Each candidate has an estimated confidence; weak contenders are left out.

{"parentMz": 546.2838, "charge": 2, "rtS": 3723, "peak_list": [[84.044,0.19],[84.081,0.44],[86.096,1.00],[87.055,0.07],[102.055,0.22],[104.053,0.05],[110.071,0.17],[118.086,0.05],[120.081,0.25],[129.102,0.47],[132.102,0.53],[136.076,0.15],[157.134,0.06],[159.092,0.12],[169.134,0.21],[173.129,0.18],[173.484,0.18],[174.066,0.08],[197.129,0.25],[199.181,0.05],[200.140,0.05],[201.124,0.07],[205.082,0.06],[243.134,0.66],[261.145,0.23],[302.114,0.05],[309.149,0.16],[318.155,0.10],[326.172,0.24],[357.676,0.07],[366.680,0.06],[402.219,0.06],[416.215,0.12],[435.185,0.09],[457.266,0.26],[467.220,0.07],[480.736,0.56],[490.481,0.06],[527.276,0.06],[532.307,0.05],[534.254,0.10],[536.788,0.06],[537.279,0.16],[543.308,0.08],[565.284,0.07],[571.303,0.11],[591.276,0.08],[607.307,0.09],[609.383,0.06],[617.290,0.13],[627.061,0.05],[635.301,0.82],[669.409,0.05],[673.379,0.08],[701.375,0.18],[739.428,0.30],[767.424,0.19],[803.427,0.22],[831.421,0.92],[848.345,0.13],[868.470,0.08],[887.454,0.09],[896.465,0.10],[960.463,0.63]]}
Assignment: RMM(ox)VTPVEL
Posterior probability: 0.55
Next best: RM(ox)MVTPVEL [0.40]
These differ only in where the modification sits.
Protein: 1,25-dihydroxyvitamin D(3) 24-hydroxylase, mitochondrial (CYP24A1, Q07973)
Location: 251-259
Species: Homo sapiens
Matched peaks for the first candidate: 86.096 (imm L/I) | 831.421 (b7) | 635.301 (b5) | 243.134 (y2-18) | 960.463 (b8) | 480.736 (b8^2) | 132.102 (y1) | 457.266 (y4) | 197.129 (int. PV) | 326.172 (int. PVE) | 261.145 (y2) | 102.055 (imm E) | 803.427 (a7) | 169.134 (int. PV-28) | 84.044 (imm E-18) | 767.424 (b7-64) | 173.129 (int. VT-28) | 309.149 (b5-18^2) | 537.279 (p-18^2) | 617.290 (b5-18) | 416.215 (b7^2) | 571.303 (b5-64) | 896.465 (b8-64) | 534.254 (b4) | 318.155 (b5^2) | 607.307 (a5) | 435.185 (b3) | 201.124 (int. VT) | 357.676 (b6-18^2) | 366.680 (b6^2) | 104.053 (imm M)

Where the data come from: The sample comes from Homo sapiens. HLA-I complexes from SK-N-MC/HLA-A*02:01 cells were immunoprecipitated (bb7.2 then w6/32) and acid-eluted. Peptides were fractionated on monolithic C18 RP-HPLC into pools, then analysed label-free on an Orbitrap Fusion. Recorded for this sample: run type: fraction series; strain: SK-N-MC expressing HLA-A*02:01; material: cells; health: Ewing sarcoma; treatment: interferon gamma; dose: 100 IU/mL; time: 24 h; extract: HLA class I peptides (bb7.2 immunoprecipitation); fraction: 3. The peptides were not produced by a protease digestion step. The mass spectrometer used was Orbitrap Fusion, with HCD as the fragmentation method.